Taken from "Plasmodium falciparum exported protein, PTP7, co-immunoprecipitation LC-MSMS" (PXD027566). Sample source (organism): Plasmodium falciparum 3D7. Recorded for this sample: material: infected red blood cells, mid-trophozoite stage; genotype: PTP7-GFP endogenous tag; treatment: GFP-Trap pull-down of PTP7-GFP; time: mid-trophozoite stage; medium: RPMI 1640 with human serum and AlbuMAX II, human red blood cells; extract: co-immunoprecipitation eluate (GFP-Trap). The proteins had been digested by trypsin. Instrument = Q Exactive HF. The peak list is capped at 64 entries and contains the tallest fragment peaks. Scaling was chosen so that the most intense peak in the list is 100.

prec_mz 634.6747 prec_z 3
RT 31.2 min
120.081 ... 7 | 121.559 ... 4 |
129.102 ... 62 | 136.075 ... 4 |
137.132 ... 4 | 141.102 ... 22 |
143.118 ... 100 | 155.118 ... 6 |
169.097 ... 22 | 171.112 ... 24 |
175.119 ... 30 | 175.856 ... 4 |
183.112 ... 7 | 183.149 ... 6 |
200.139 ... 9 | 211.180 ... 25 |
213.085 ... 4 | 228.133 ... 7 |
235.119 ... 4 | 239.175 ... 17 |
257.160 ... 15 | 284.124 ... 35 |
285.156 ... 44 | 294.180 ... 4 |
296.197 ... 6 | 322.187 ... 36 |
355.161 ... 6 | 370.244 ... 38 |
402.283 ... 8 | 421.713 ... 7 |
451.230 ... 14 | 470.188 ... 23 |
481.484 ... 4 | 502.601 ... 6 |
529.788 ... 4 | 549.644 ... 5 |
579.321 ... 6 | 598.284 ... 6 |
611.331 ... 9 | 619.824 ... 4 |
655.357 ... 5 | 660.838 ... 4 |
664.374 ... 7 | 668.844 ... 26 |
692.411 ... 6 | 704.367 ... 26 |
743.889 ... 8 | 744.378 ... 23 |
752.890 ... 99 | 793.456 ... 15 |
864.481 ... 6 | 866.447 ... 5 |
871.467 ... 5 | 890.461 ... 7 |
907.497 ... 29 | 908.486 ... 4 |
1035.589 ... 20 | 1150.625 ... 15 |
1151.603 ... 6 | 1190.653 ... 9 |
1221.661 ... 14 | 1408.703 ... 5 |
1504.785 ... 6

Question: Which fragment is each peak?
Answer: 120.081 -> imm(F); 141.102 -> int(PA-28); 143.118 -> a2; 169.097 -> int(PA); 171.112 -> b2; 175.119 -> y1; 200.139 -> a3; 228.133 -> b3; 257.160 -> a4; 284.124 -> int(PAD); 285.156 -> b4; 322.187 -> y2; 355.161 -> int(PADA); 451.230 -> y3; 470.188 -> int(PADAD); 579.321 -> y4; 598.284 -> int(PADADK); 611.331 -> y10(2+); 668.844 -> y11(2+); 692.411 -> y5; 704.367 -> y12(2+); 743.889 -> y13-18(2+); 744.378 -> y13-17(2+); 752.890 -> y13(2+); 793.456 -> y6; 866.447 -> y16(2+); 890.461 -> y7-17; 907.497 -> y7; 1035.589 -> y8; 1150.625 -> y9; 1221.661 -> y10; 1504.785 -> y13

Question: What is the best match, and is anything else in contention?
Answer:
1. GIGGIPADADKNTIKEFR | near certain